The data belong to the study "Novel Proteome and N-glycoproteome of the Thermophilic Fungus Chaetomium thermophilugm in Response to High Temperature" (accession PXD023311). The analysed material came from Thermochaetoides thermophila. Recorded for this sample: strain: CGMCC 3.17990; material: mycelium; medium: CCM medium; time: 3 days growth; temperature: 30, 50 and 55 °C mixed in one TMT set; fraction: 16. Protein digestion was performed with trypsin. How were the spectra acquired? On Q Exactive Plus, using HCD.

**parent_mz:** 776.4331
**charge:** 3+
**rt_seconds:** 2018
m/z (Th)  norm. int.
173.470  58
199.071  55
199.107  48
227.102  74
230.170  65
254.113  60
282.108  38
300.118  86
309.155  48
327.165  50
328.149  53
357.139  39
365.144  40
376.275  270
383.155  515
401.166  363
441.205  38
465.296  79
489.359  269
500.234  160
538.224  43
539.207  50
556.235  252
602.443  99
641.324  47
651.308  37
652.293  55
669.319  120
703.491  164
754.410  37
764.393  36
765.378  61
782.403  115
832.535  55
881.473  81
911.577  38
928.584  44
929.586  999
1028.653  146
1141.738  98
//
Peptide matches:
- [+42.0106]-SSTTVPTQNDILVPETLLK[+229.1629] | 90%
PTMs: acetylation on the N-terminus and a TMT 6/10/11-plex tag on K19 | Elemental formula: C100[13C]4H176N23[15N]O35 | Monoisotopic mass: 2326.2834 Da | Precursor mass error: -2.6 ppm | Intensity explained: 72% | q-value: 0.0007 | Source protein: 60S ribosomal protein l7-like protein (CTHT_0071220, G0SFL0) | Species: Chaetomium thermophilum | Observed mass: 2326.277 Da | Residues whose order the peaks leave open: S1-I11
Peak assignments: 929.586 = y6; 401.166 = b4-H2O; 376.275 = y1; 489.359 = y2; 556.235 = internal PTQND; 703.491 = y4; 500.234 = b5-H2O; 1028.653 = y7; 669.319 = internal PTQNDI; 602.443 = y3; 1141.738 = y8; 300.118 = b3-H2O; 465.296 = y6^2+; 227.102 = internal PE; 230.170 = whole tag; 199.071 = b2-H2O; 832.535 = y5; 328.149 = internal PET; 327.165 = internal PTQ; 199.107 = internal PT; 309.155 = internal PTQ-H2O; 911.577 = y6-H2O